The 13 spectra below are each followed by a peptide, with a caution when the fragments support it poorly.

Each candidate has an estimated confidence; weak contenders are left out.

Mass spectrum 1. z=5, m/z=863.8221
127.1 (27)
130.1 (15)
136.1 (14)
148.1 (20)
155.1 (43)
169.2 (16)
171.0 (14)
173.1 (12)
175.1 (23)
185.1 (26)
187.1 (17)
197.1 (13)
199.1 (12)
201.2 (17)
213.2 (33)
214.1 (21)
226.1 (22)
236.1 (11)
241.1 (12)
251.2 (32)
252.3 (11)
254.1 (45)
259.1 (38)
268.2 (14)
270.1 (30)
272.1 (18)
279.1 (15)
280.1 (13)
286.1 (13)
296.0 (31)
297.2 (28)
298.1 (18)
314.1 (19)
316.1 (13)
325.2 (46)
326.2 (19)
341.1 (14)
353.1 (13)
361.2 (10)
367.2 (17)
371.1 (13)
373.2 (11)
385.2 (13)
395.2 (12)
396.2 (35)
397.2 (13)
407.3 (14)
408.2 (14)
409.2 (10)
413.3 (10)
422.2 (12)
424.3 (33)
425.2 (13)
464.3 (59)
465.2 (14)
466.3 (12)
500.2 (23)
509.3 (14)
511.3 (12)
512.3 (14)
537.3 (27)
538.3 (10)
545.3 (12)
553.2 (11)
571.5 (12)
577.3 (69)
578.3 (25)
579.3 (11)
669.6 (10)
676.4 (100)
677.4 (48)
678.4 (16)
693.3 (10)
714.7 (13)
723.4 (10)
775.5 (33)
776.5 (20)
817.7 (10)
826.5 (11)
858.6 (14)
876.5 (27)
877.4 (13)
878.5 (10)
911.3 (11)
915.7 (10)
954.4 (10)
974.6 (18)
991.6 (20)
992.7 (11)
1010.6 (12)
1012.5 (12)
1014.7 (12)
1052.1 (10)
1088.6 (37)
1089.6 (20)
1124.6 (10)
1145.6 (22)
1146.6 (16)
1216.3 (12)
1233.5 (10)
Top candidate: none found
Measured neutral mass: 4314.074 Da

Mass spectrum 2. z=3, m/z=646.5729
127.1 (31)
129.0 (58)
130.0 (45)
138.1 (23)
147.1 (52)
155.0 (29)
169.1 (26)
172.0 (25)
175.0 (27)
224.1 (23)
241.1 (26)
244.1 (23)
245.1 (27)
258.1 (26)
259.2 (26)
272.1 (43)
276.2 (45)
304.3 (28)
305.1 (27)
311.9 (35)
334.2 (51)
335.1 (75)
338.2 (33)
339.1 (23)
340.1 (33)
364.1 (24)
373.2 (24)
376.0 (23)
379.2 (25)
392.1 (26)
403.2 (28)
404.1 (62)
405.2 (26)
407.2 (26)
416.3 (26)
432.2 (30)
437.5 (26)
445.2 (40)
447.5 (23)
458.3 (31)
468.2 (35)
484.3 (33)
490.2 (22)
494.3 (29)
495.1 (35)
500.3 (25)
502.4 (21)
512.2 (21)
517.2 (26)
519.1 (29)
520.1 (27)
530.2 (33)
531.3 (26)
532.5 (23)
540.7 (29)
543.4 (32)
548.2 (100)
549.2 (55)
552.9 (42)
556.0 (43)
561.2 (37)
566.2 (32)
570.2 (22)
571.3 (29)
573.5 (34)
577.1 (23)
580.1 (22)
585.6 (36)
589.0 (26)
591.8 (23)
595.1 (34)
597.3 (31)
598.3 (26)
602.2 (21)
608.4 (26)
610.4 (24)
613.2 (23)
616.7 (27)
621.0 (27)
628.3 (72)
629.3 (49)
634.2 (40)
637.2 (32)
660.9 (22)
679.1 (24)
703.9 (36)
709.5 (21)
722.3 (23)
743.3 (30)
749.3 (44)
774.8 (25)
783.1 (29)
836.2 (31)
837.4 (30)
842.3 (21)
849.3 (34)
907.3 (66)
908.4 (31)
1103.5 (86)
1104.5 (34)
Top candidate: GNS[Phospho]DDEHPVASDNDEEK
P(correct): 98%
Not ruled out: nothing close
Theoretical neutral mass: 1936.6960 Da
Explained intensity: 22%
Bond coverage: 11 of 16
Measured neutral mass: 1936.697 Da
Matched peaks: y1-H2O (129.0); y1 (147.1); b2-NH3 (155.0); b2 (172.0); b3-H3PO4 (241.1); y2-H2O (258.1); y2 (276.2); y3 (405.2); b11^2 (595.1); y11^2 (621.0); y5 (634.2); b13-H3PO4^2 (660.9); y13^2 (743.3); y6 (749.3); y7 (836.2); y8 (907.3); y8 M+1 (908.4); y10 (1103.5); y10 M+1 (1104.5)

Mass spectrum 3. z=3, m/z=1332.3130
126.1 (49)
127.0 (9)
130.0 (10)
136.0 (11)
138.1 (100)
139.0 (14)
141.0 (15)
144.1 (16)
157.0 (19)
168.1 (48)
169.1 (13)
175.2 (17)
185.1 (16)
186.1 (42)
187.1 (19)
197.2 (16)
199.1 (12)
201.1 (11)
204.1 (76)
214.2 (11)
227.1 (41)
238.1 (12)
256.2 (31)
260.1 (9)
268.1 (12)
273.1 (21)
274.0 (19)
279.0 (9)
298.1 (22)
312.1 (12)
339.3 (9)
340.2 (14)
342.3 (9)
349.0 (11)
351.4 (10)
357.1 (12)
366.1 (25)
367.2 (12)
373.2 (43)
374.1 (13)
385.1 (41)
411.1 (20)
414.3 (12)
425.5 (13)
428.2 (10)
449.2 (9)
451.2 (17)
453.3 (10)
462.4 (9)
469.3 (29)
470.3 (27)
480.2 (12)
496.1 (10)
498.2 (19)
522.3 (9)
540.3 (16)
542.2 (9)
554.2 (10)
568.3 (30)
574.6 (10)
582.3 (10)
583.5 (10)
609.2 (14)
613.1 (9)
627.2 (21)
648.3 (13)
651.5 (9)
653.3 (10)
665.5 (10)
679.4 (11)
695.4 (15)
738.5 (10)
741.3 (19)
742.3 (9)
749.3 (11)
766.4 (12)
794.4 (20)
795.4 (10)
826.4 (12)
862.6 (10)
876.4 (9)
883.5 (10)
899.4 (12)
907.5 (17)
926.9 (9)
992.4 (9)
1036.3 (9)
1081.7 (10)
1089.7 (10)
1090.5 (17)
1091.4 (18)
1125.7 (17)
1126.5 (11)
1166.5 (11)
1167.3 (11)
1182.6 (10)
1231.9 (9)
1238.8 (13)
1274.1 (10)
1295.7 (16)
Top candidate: no reliable match
Measured neutral mass: 3993.917 Da

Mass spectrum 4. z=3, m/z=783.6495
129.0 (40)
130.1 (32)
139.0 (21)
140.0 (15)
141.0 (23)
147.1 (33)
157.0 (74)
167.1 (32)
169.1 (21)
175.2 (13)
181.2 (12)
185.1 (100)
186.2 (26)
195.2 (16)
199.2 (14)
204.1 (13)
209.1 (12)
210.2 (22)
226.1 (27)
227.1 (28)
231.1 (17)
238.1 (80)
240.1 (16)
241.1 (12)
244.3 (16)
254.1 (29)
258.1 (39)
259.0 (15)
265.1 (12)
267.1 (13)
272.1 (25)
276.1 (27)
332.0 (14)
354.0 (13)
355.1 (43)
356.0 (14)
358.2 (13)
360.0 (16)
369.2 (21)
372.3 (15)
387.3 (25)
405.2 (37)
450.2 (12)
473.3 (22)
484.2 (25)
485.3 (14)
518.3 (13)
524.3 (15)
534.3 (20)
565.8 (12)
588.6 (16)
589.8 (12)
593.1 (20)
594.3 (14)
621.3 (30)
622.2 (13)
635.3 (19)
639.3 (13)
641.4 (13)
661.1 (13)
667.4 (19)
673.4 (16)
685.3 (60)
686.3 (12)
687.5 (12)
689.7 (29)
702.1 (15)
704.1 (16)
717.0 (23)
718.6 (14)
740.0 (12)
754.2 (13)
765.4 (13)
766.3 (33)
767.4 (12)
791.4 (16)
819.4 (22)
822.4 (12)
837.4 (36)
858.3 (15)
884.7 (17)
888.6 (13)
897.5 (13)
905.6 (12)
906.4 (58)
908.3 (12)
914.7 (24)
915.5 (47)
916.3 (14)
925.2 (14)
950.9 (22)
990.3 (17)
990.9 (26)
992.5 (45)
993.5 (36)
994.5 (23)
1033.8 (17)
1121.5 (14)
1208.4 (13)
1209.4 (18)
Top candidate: unassigned
Measured neutral mass: 2347.927 Da

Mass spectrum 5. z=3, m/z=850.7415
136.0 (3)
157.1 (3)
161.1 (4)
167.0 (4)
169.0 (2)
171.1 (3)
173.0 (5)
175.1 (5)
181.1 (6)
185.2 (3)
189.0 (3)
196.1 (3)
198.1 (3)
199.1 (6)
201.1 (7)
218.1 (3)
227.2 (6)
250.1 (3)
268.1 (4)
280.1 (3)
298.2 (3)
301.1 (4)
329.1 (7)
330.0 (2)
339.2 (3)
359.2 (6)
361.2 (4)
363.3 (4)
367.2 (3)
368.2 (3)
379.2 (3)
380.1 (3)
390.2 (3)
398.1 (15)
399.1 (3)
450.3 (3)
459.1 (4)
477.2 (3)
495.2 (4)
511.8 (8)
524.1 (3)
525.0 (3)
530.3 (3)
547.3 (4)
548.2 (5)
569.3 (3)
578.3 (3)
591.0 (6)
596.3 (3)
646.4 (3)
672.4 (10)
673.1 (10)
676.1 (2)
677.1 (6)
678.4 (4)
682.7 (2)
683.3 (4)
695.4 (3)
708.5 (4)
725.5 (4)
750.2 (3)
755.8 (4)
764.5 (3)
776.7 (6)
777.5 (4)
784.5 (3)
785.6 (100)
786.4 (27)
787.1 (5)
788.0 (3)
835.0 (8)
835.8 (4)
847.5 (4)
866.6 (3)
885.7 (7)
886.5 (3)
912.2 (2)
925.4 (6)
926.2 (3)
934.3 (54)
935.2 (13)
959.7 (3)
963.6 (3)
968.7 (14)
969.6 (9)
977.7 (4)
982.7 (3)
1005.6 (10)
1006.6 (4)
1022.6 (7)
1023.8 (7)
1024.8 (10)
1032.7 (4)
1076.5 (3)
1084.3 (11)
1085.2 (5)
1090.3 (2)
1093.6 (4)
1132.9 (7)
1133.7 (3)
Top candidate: TSPCQS[Phospho]PTVPEYSAPSLPIRPSR
P(correct): 95%
Not ruled out: nothing close
Theoretical neutral mass: 2549.1985 Da
Explained intensity: 41%
Bond coverage: 10 of 22
Measured neutral mass: 2549.203 Da
Matched peaks: imm(Y) (136.0); a2 (161.1); y1 (175.1); b2 (189.0); y3 (359.2); y9^2 (511.8); y12^2 (672.4); b7-H3PO4 (683.3); y6 (725.5); y14^2 (785.6); y15^2 (835.0); y17^2 (934.3); y18-H3PO4^2 (968.7); y9-NH3 (1005.6); y9-NH3 M+1 (1006.6); y9 (1022.6); y20-H3PO4^2 (1084.3); y10 (1093.6)

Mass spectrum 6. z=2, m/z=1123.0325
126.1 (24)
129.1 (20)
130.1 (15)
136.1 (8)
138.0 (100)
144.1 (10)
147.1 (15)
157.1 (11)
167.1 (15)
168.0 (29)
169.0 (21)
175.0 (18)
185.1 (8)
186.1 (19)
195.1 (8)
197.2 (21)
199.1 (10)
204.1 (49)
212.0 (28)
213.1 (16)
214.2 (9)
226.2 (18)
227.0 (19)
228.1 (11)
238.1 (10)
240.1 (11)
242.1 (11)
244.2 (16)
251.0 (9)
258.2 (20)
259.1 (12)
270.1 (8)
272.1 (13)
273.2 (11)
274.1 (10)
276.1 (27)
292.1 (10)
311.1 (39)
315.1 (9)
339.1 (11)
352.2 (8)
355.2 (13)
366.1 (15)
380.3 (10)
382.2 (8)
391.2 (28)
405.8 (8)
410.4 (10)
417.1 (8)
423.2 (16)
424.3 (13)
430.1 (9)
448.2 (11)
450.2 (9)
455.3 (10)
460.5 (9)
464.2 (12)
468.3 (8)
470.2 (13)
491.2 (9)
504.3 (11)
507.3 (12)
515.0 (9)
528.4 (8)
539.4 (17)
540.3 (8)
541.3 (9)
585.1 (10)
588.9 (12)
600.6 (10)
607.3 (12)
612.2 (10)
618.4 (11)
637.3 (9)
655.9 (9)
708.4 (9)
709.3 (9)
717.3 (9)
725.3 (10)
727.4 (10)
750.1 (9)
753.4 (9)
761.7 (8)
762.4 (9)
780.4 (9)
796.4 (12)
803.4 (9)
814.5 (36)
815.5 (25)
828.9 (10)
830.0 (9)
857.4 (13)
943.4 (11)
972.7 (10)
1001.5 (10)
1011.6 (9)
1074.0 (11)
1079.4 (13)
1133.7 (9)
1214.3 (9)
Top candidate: unknown
Measured neutral mass: 2244.050 Da

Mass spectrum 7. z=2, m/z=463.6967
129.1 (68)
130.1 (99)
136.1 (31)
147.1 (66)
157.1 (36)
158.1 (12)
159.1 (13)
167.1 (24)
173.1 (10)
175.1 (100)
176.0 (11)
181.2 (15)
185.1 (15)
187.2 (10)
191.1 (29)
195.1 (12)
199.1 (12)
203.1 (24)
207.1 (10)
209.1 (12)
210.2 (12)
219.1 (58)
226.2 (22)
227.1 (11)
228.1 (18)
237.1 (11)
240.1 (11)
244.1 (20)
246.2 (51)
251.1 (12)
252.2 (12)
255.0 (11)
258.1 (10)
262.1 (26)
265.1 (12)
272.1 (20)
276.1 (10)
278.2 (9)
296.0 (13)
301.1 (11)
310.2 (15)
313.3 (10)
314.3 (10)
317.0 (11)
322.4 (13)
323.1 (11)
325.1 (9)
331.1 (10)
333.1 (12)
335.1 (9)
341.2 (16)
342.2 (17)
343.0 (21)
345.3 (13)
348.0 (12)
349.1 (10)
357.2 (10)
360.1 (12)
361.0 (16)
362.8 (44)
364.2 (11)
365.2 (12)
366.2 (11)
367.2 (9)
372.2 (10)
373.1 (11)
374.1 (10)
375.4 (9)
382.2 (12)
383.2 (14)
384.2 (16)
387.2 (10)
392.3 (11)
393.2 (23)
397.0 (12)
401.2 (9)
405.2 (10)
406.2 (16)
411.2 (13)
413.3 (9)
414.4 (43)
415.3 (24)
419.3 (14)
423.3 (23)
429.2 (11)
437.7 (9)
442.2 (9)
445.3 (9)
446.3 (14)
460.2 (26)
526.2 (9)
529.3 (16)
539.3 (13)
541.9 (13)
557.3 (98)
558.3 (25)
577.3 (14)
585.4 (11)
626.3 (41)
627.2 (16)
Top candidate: TTPS[Phospho]PTDK
P(correct): 65%
Not ruled out: TTPSPT[Phospho]DK - 20%; TT[Phospho]PSPTDK - 10%
These differ only in where the modification sits.
Measured neutral mass: 925.379 Da
Matched peaks (top candidate): y1-H2O (129.1); y1 (147.1); a2 (175.1); b2-H2O (185.1); b2 (203.1); y2 (262.1); a3 (272.1); y6^2 (362.8); precursor-H3PO4^2 (414.4); y4 (460.2); y5-H3PO4 (529.3); y6-H3PO4 (626.3); y5 (627.2)

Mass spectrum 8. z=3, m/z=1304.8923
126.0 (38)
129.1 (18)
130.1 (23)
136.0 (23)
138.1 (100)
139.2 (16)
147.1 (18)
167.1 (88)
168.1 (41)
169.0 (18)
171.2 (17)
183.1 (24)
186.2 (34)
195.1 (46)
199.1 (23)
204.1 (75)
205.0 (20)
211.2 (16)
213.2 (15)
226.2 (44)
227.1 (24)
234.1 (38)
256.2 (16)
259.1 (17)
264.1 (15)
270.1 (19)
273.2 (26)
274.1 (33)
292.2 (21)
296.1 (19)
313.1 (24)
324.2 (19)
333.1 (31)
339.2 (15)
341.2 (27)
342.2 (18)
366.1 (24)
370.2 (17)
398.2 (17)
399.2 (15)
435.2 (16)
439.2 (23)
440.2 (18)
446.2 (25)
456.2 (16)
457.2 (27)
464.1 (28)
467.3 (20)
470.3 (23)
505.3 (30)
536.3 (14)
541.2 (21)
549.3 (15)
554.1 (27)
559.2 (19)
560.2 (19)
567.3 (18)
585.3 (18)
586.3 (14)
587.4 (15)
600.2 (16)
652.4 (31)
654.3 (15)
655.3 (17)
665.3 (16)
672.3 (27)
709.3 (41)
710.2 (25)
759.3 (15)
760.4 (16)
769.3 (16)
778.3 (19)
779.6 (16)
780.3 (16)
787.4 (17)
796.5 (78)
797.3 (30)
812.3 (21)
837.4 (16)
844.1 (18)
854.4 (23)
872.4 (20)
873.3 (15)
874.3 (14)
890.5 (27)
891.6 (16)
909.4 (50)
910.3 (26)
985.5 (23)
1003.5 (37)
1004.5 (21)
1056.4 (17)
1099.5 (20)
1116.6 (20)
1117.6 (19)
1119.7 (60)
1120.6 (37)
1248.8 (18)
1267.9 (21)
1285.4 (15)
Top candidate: no reliable match
Measured neutral mass: 3911.655 Da

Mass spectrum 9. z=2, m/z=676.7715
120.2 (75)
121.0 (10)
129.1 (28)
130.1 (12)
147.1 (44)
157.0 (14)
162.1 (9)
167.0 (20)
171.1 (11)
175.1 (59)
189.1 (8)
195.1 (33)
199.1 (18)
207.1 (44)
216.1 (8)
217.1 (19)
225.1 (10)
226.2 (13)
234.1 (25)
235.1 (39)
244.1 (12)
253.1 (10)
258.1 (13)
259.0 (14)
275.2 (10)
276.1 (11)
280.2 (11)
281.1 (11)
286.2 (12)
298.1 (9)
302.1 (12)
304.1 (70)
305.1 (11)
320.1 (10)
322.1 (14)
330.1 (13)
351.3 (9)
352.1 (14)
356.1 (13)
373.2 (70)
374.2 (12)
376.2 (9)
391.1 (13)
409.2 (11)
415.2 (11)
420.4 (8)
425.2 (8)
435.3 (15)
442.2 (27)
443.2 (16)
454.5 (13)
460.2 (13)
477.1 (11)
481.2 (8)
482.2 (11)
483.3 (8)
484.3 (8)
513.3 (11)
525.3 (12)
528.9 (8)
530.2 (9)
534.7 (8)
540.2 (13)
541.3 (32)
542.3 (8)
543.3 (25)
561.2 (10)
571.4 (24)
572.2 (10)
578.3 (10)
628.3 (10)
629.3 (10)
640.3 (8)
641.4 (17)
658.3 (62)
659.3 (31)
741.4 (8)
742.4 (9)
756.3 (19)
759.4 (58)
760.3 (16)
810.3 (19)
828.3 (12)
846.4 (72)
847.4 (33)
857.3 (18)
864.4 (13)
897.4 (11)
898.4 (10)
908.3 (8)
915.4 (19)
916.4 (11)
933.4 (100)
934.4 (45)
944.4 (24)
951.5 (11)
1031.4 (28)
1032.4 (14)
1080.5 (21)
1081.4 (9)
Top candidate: SSFSSTSES[Phospho]PTR
P(correct): 90%
Not ruled out: SSFSSTS[Phospho]ESPTR - 10%
These differ only in where the modification sits.
Theoretical neutral mass: 1351.5293 Da
Explained intensity: 52%
Bond coverage: 7 of 11
Measured neutral mass: 1351.528 Da
Matched peaks (top candidate): imm(F) (120.2); a2 (147.1); b2-H2O (157.0); y1 or b2 (175.1); y2 (276.1); b3-H2O (304.1); b3 (322.1); y3 (373.2); y3 M+1 (374.2); b4-H2O (391.1); b4 (409.2); y7-H2O^2 (420.4); y4-H3PO4 (442.2); y4 (540.2); y5-H3PO4 (571.4); y5-H3PO4 M+1 (572.2); y6-H3PO4 (658.3); y6-H3PO4 M+1 (659.3); y6 (756.3); y7-H3PO4 (759.4); y7-H3PO4 M+1 (760.3); y8-H3PO4 (846.4); y8-H3PO4 M+1 (847.4); y7 (857.3); y9-H3PO4 (933.4); y9-H3PO4 M+1 (934.4); y8 (944.4); y9 (1031.4); y9 M+1 (1032.4); y10-H3PO4 or b11-H3PO4 (1080.5)

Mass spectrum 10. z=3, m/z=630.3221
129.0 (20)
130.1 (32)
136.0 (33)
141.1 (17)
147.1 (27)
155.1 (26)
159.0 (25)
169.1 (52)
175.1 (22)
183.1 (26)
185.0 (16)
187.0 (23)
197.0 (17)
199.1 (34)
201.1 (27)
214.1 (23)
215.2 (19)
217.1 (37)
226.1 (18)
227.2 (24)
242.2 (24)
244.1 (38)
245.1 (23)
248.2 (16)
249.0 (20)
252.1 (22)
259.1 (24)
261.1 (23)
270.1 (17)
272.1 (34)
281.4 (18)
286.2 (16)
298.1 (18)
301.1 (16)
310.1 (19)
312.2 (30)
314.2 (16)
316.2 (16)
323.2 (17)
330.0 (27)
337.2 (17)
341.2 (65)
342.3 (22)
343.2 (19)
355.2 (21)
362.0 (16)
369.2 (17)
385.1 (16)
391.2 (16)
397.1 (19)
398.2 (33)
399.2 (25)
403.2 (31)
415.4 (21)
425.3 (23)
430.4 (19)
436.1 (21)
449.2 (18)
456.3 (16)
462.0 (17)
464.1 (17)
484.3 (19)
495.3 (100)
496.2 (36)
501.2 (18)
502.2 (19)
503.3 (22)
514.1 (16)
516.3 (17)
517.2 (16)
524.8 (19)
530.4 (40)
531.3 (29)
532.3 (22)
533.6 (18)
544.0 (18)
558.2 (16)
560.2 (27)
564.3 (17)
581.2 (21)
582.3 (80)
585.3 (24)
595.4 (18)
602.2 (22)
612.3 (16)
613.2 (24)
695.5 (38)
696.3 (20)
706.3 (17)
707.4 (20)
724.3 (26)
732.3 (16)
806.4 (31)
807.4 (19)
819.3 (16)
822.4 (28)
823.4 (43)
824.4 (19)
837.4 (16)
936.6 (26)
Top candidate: IMETS[Phospho]PTLLQISPGPPK
P(correct): 70%
Not ruled out: IMET[Phospho]SPTLLQISPGPPK - 20%; IMETSPT[Phospho]LLQISPGPPK - 10%
These differ only in where the modification sits.
Measured neutral mass: 1887.944 Da
Matched peaks (top candidate): y1-NH3 (130.1); y1 (147.1); a2 (217.1); y2-H2O (226.1); y2 (244.1); y3-H2O (323.2); y3 (341.2); y4 (398.2); y5 (495.3); y5 M+1 (496.2); y6 (582.3); y7 (695.5); y7 M+1 (696.3); y9 (936.6)

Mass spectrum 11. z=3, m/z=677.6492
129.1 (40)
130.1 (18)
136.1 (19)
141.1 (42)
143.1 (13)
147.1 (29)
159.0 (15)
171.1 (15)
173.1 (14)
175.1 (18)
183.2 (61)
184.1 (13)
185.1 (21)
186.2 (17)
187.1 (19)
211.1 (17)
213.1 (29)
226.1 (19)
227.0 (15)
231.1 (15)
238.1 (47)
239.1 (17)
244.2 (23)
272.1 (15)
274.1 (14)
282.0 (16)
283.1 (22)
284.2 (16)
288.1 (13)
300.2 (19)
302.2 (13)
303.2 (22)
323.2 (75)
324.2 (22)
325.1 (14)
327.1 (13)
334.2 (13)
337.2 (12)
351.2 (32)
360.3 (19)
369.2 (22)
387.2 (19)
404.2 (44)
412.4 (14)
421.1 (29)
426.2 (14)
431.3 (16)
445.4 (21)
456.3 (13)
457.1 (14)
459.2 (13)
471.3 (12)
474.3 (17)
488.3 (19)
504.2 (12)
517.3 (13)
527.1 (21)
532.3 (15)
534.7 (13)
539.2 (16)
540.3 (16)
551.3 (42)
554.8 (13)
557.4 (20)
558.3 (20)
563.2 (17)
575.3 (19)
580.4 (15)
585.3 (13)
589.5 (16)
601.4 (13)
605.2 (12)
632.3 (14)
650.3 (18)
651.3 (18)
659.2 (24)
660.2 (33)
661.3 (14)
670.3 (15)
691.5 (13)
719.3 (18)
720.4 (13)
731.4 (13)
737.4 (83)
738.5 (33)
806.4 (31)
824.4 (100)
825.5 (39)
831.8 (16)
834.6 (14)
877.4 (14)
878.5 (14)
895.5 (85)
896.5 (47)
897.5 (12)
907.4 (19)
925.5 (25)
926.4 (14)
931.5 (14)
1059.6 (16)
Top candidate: GT[Phospho]PIPDSSSTLASGEFTGVK
P(correct): 40%
Not ruled out: GTPIPDSSS[Phospho]TLASGEFTGVK - 20%; GTPIPDS[Phospho]SSTLASGEFTGVK - 10%; GTPIPDSSST[Phospho]LASGEFTGVK - 10%
These differ only in where the modification sits.
Measured neutral mass: 2029.926 Da
Matched peaks (top candidate): y1-H2O (129.1); b2-H3PO4 (141.1); y1 (147.1); a2 (211.1); b3-H3PO4 (238.1); y3 (303.2); b4-H3PO4 (351.2); y4-NH3 (387.2); y4 (404.2); y5 (551.3); b6-H3PO4 (563.2); b7-H3PO4 (650.3); y7 (737.4); y7 M+1 (738.5); y8 (824.4); y8 M+1 (825.5); y9-H2O (877.4); y9 (895.5); y9 M+1 (896.5); b10-H3PO4 (925.5); b10-H3PO4 M+1 (926.4)

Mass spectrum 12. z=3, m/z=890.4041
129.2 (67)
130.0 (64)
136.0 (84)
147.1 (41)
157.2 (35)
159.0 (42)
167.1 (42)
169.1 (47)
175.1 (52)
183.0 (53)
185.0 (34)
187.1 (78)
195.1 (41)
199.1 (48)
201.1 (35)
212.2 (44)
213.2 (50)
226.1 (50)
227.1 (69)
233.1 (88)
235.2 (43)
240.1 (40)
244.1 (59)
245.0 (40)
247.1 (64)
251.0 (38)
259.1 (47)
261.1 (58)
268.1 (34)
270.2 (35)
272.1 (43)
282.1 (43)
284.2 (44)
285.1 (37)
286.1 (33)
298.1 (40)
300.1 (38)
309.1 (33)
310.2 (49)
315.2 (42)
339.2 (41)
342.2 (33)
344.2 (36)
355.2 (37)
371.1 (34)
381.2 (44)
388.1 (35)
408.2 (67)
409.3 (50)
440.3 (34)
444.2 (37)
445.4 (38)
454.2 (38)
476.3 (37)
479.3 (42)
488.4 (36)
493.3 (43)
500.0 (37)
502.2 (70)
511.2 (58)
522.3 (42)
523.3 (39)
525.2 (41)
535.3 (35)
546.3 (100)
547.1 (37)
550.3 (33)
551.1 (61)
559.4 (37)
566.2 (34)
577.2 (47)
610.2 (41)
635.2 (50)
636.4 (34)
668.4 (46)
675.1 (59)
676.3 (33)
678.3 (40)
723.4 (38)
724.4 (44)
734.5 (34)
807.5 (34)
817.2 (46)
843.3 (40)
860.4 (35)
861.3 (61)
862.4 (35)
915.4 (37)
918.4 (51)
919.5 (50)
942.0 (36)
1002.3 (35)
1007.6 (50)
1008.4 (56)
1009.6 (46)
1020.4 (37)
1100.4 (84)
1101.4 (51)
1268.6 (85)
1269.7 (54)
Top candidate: KY[Phospho]SNEDTLSVALPYFWEHFDK
P(correct): 50%
Not ruled out: KYS[Phospho]NEDTLSVALPYFWEHFDK - 30%; KYSNEDT[Phospho]LSVALPYFWEHFDK - 10%; KYSNEDTLS[Phospho]VALPYFWEHFDK - 5%
These differ only in where the modification sits.
Measured neutral mass: 2668.190 Da
Matched peaks (top candidate): imm(Y) (136.0); y1 (147.1); imm(W) (159.0); a2 (344.2); y4 (546.3); y4 M+1 (547.1); b6 (817.2); y6 (861.3); y6 M+1 (862.4); b7 (918.4); y7 (1008.4); y9 (1268.6); y9 M+1 (1269.7)

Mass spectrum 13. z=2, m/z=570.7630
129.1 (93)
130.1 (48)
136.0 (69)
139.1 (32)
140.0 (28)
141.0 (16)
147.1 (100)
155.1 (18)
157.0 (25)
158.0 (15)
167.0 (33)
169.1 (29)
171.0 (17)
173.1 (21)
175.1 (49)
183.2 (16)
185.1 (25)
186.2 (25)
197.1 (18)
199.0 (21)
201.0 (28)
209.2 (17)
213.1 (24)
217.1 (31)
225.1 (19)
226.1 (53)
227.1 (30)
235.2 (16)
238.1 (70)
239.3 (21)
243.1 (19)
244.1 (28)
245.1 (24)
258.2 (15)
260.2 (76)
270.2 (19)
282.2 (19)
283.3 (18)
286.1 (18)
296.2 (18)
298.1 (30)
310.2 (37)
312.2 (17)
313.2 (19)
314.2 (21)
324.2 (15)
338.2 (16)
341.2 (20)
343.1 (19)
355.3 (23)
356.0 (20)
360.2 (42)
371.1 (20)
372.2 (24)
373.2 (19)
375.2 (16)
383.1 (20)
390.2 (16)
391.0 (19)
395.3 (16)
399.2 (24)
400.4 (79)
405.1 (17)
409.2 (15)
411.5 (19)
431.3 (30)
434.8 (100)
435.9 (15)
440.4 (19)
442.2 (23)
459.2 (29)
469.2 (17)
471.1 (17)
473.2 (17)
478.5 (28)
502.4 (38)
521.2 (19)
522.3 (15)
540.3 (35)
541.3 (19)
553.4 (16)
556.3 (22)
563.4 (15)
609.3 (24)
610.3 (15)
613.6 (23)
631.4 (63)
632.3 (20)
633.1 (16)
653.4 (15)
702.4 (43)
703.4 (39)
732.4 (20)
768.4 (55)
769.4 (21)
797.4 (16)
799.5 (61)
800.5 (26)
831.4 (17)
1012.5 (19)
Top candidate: SSS[Phospho]PAELELK
P(correct): 98%
Not ruled out: nothing close
Theoretical neutral mass: 1139.5111 Da
Explained intensity: 31%
Bond coverage: 6 of 9
Measured neutral mass: 1139.511 Da
Matched peaks: y1-H2O (129.1); a2 or y1 (147.1); b2-H2O (157.0); b2 (175.1); b3-H3PO4 (244.1); y2 (260.2); a3 (314.2); b3-H2O (324.2); b4-H3PO4 (341.2); y3-NH3 (372.2); y7^2 (400.4); y8-H3PO4^2 (434.8); y4 (502.4); y5 (631.4); y5 M+1 (632.3); y6 (702.4); y7 (799.5); y7 M+1 (800.5)

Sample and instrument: Taxon: Mus musculus. These spectra were measured on Orbitrap Fusion Lumos. Fragments were measured at unit resolution, so match them within 0.5 m/z.